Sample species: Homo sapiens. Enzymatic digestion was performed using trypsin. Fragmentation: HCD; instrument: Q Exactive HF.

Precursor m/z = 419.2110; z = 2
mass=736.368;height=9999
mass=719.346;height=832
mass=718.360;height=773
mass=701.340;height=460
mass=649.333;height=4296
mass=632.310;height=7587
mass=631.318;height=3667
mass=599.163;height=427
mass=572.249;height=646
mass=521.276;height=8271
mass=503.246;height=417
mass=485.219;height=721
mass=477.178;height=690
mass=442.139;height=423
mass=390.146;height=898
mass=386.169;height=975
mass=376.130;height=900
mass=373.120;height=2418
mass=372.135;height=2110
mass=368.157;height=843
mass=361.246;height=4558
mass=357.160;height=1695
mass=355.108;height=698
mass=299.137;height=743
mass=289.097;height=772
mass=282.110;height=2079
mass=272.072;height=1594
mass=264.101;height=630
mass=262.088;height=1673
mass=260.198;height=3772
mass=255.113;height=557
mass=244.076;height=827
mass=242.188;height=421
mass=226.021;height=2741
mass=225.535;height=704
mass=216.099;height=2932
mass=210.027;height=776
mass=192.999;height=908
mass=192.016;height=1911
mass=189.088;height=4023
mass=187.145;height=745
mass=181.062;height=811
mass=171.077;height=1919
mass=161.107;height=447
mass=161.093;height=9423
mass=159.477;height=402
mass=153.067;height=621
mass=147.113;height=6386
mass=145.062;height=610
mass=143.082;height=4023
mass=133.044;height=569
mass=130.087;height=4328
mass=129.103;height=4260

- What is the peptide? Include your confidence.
  TSQC[+57.0215]TLK (99%)

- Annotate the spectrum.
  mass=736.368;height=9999 [y6]
mass=719.346;height=832 [y6-NH3]
mass=718.360;height=773 [y6-H2O]
mass=701.340;height=460 [none]
mass=649.333;height=4296 [y5]
mass=632.310;height=7587 [y5-NH3]
mass=631.318;height=3667 [none]
mass=599.163;height=427 [none]
mass=572.249;height=646 [none]
mass=521.276;height=8271 [y4]
mass=503.246;height=417 [none]
mass=485.219;height=721 [none]
mass=477.178;height=690 [b4]
mass=442.139;height=423 [none]
mass=390.146;height=898 [QC[+57.0215]T internal]
mass=386.169;height=975 [none]
mass=376.130;height=900 [SQC[+57.0215] internal]
mass=373.120;height=2418 [none]
mass=372.135;height=2110 [QC[+57.0215]T-H2O internal]
mass=368.157;height=843 [none]
mass=361.246;height=4558 [y3]
mass=357.160;height=1695 [none]
mass=355.108;height=698 [none]
mass=299.137;height=743 [b3-H2O]
mass=289.097;height=772 [QC[+57.0215] internal]
mass=282.110;height=2079 [none]
mass=272.072;height=1594 [none]
mass=264.101;height=630 [none]
mass=262.088;height=1673 [C[+57.0215]T internal]
mass=260.198;height=3772 [y2]
mass=255.113;height=557 [none]
mass=244.076;height=827 [C[+57.0215]T-H2O internal]
mass=242.188;height=421 [y2-H2O]
mass=226.021;height=2741 [none]
mass=225.535;height=704 [none]
mass=216.099;height=2932 [SQ internal]
mass=210.027;height=776 [none]
mass=192.999;height=908 [none]
mass=192.016;height=1911 [none]
mass=189.088;height=4023 [b2]
mass=187.145;height=745 [none]
mass=181.062;height=811 [none]
mass=171.077;height=1919 [b2-H2O]
mass=161.107;height=447 [none]
mass=161.093;height=9423 [a2]
mass=159.477;height=402 [none]
mass=153.067;height=621 [none]
mass=147.113;height=6386 [y1]
mass=145.062;height=610 [none]
mass=143.082;height=4023 [none]
mass=133.044;height=569 [C(cam) immonium]
mass=130.087;height=4328 [y1-NH3]
mass=129.103;height=4260 [y1-H2O]

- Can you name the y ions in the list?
  y1, y2, y3, y4, y5 and y6.

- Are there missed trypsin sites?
  Missed sites: 0.

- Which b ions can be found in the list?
  b2 and b4.

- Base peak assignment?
  Peak m/z 736.368 -> y6: the last 6 residues (SQCTLK), charge 1+.